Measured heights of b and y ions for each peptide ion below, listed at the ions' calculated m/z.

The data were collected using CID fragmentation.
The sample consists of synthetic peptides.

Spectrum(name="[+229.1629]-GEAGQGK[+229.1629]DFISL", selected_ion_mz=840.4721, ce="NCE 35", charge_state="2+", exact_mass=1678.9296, MZ=np.array([601.333,731.409,674.867,774.925,544.293,416.234,1008.593,1193.673,1264.710,672.351,487.271,729.373,287.192,951.571,1201.658,1393.752]), i=np.array([1000,530,470,120,100,80,60,60,60,50,40,20,10,10,10,10]), ann=["b8^2","b10^2","b9^2","b11^2","b4","b2","y7","y9","y10","b5","b3","b6","b1","y6","b8","y11"])

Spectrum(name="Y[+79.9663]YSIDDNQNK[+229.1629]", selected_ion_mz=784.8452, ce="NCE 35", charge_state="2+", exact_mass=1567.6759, MZ=np.array([581.799,962.474,732.420,490.319,376.276,407.100,494.132,847.447,618.377,722.243,1075.558,1079.372,607.216,951.313,1162.590,837.270,663.330,1193.415,481.741,538.283,424.227]), i=np.array([1000,870,780,630,560,400,380,340,320,270,150,100,90,90,90,80,70,70,50,40,30]), ann=["y8^2","y6","y4","y2","y1","b2","b3","y5","y3","b5","y7","b8","b4","b7","y8","b6","y9^2","b9","y6^2","y7^2","y5^2"])

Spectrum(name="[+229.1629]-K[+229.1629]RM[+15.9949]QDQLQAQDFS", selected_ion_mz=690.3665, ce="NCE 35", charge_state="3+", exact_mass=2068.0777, MZ=np.array([908.991,567.241,751.929,851.477,787.448,631.358,982.525,253.118,509.815,743.529,936.442]), i=np.array([1000,633,500,500,400,100,67,33,33,33,33]), ann=["b11^2","y5","b8^2","b10^2","b9^2","b6^2","b12^2","y2","b4^2","b2","y8"])

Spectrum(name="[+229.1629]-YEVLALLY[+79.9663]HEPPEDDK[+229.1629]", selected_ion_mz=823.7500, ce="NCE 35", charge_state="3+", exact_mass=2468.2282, MZ=np.array([770.886,929.478,706.365,376.276,465.243,805.466,1047.487,491.303,918.550,734.429,776.350,932.460,1274.663,606.330,735.372,1031.634,598.293,832.425,1058.520,1540.765,621.345,989.974,416.716,522.276,719.808,1039.008,1195.579,868.411,974.487,1411.722]), i=np.array([1000,610,150,140,110,100,90,80,80,70,60,60,60,50,50,50,40,40,40,40,30,30,20,20,20,20,20,10,10,10]), ann=["b10^2","y6","b9^2","y1","y6^2","b5","b15^2","y2","b6","b4","y10^2","b13^2","b8","y3","y4","b7","y8^2","y5","y7","b10","b3","b14^2","y5^2","b2","y9^2","y15^2","y8","y12^2","y14^2","b9"])

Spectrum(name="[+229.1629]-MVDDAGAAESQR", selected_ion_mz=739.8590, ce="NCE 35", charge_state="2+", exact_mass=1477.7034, MZ=np.array([789.385,690.333,904.412,575.306,1089.508,1118.507,889.429,1019.439,390.210,960.466,361.211,818.392,718.348,460.279,761.370,1304.599,590.289,1176.540,661.326,519.252]), i=np.array([1000,860,600,550,250,190,170,170,150,140,130,120,100,90,70,60,40,40,30,20]), ann=["y8","b4","y9","b3","b9","y11","b7","y10","y3","b8","b1","b6","y7","b2","b5","b11","y5","b10","y6","y4"])

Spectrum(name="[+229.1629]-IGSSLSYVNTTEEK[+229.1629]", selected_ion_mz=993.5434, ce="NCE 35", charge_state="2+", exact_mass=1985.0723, MZ=np.array([1299.663,1036.588,1643.833,1049.568,1212.631,1610.811,1481.769,1150.631,1412.747,1499.779,1251.678,1586.811,1352.726,950.499,505.318,687.424,937.519,343.254,487.308,574.340,634.361,793.909,836.456,400.276]), i=np.array([1000,860,817,764,634,505,441,409,290,258,204,183,140,43,32,32,32,21,21,21,21,21,21,11]), ann=["y9","b8","y13","y7","y8","b13","b12","b9","y10","y11","b10","y12","b11","y6","y2","b5","b7","b1","b3","b4","y3","y12^2","y5","b2"])

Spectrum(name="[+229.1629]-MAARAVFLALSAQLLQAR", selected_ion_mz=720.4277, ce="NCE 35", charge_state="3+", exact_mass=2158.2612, MZ=np.array([780.450,580.844,886.510,637.386,836.992,680.902,545.326,799.478,893.534,993.082,999.595,957.563,1070.632,600.383,487.299,488.784,728.441,900.036,330.197,1160.681,374.215,659.386,503.285,976.560,361.211,829.492,1089.644,415.249,432.248,665.896,1273.765,1500.890,364.724,400.243,1183.716,1330.784,365.715,750.948,246.156,443.759,535.819,730.423,864.518,1360.797,500.301,592.362,1431.834]), i=np.array([1000,940,680,620,610,520,390,350,320,290,280,270,240,230,220,210,190,130,120,100,90,90,80,80,70,70,70,60,50,50,50,50,40,40,40,40,30,30,20,20,20,20,20,20,10,10,10]), ann=["b13^2","b9^2","y8","b10^2","b14^2","b11^2","b8^2","y7","b15^2","b17^2","y9","b16^2","y10","y5","y4","b7^2","y6","y17^2","b4^2","b9","y3","b4","b3","b7","b1","b6","b8","b6^2","b2","y12^2","b10","y14","y6^2","y7^2","y11","y12","b5^2","y14^2","y2","y8^2","y10^2","b5","y16^2","b11","y9^2","y11^2","b12"])

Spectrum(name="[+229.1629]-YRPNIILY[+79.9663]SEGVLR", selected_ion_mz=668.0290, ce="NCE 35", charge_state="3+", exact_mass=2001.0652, MZ=np.array([493.803,1016.481,808.408,437.261,550.345,646.387,444.293,779.897,380.719,857.942,660.367,1129.565,903.397,573.336,873.514,914.484,715.376,549.335,760.430,805.427,288.203,621.828,671.860,986.598,275.171,387.271,393.234,508.744,565.286,727.376,1099.682,323.697,330.687,452.202,1242.649,1453.745]), i=np.array([1000,630,480,360,310,300,280,240,220,220,180,180,140,120,120,120,110,100,70,70,50,50,50,50,30,30,30,30,30,30,30,20,20,20,20,20]), ann=["b6^2","y8","b11^2","b5^2","b7^2","b3","y4","b10^2","b4^2","b12^2","y6","y9","y7","y5","b5","b13^2","b9^2","b2","b4","y13^2","y2","y10^2","b8^2","b6","b2^2","y3","b1","y8^2","y9^2","y12^2","b7","b3^2","y6^2","y7^2","y10","y12"])

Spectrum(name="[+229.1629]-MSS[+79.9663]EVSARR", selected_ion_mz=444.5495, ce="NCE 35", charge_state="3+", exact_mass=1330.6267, MZ=np.array([294.682,359.204,402.257,245.148,579.265,175.119,489.289,588.358,843.352,201.632,361.211,615.241,744.284,331.220,486.219]), i=np.array([1000,690,450,250,170,110,90,80,70,30,30,30,30,20,10]), ann=["y5^2","y6^2","y3","y4^2","b8^2","y1","y4","y5","b5","y3^2","b1","b3","b4","y2","y8^2"])

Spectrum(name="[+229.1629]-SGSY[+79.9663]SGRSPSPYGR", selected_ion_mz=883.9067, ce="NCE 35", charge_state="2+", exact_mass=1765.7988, MZ=np.array([676.341,763.373,796.851,492.257,1004.440,848.339,976.496,1063.528,768.340,1592.694,1091.472,725.809,579.289,317.202,704.285,791.317,1450.611,1306.558,1535.673,374.224,461.256,638.282,919.474,1188.525,1275.557,395.204,697.298,1393.590,532.268,686.808,546.240,653.782,1372.610]), i=np.array([1000,730,550,480,410,210,200,190,180,180,170,150,140,120,110,110,90,80,80,70,70,60,60,60,50,40,40,40,20,20,10,10,10]), ann=["y6","y7","b13^2","y4","b7","b6","y9","y10","b12^2","b13","b8","y13^2","y5","b1","b4","b5","y13","y11","b12","b2","b3","b10^2","y8","b9","b10","y3","y12^2","y12","y10^2","b11^2","b8^2","y11^2","b11"])

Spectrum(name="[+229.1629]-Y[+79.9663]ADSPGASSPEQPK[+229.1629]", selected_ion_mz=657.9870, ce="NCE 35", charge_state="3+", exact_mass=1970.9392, MZ=np.array([414.245,473.200,827.482,750.381,1145.471,457.761,971.407,746.296,613.833,601.387,501.277,1058.439,376.276,900.370,914.514,301.197,536.795,730.430,1129.605,544.237,1001.547,365.718,843.349,1371.567]), i=np.array([1000,960,440,300,270,240,220,210,150,110,80,80,70,40,40,30,30,30,30,20,20,10,10,10]), ann=["y5^2","b1","y5","y13^2","b9","y6^2","b7","b4","y10^2","y3","y7^2","b8","y1","b6","y6","y3^2","y8^2","y4","y9","b2","y7","y4^2","b5","b11"])

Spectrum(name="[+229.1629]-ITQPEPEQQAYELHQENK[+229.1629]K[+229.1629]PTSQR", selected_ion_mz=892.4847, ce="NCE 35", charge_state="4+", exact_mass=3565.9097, MZ=np.array([798.456,1385.238,1108.613,1144.132,572.361,999.193,962.560,1027.081,1131.607,848.463,837.489,906.018,1024.551,708.938,993.876,588.310,739.411,1076.031,763.090,642.042,874.790,1208.161,1272.190,604.348,343.254,805.776,1133.053,1498.286,444.302,773.459,1152.610,1336.711,685.057,1011.510,651.917,947.481,1280.668,315.861,473.288,669.413,945.568,1059.910,1351.706,1643.811,558.661,1088.920,1490.311]), i=np.array([1000,603,559,544,500,353,294,294,265,221,206,206,206,191,191,177,162,162,147,132,132,132,132,118,103,103,88,88,74,74,74,74,59,59,44,44,44,29,29,29,29,29,29,29,15,15,15]), ann=["b5","y19^2","y14^2","y15^2","b3","y21^3","y12^2","y13^2","b23^3","y17^3","y10^2","y11^2","b7","y8^2","b19^3","y5","y14^3","b16^2","y15^3","y12^3","b18^3","y16^2","y17^2","y11^3","b1","y16^3","b17^2","y21^2","b2","y9^2","b8","y18^2","y13^3","b15^2","y7^2","b14^2","b9","y6^3","y6^2","b4","y6","b21^3","b10","b12","y10^3","b22^3","b19^2"])

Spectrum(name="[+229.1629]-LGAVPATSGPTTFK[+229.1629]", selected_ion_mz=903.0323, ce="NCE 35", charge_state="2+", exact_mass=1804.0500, MZ=np.array([1235.683,570.381,471.313,400.276,879.514,1334.752,966.546,1462.810,822.492,376.276,839.519,1067.593,343.254,523.344,569.819,738.471,983.572,618.345,624.392,926.551,1282.720,1429.789,667.434,1138.631,1405.789,1181.673]), i=np.array([1000,580,400,110,80,80,70,70,60,50,50,50,40,40,40,40,40,30,30,30,30,30,20,20,20,10]), ann=["y10","b4","b3","b2","y6","y11","y7","y13","y5","y1","b7","y8","b1","y2","y9^2","b6","b9","y10^2","y3","b8","b12","b13","b5","y9","y12","b11"])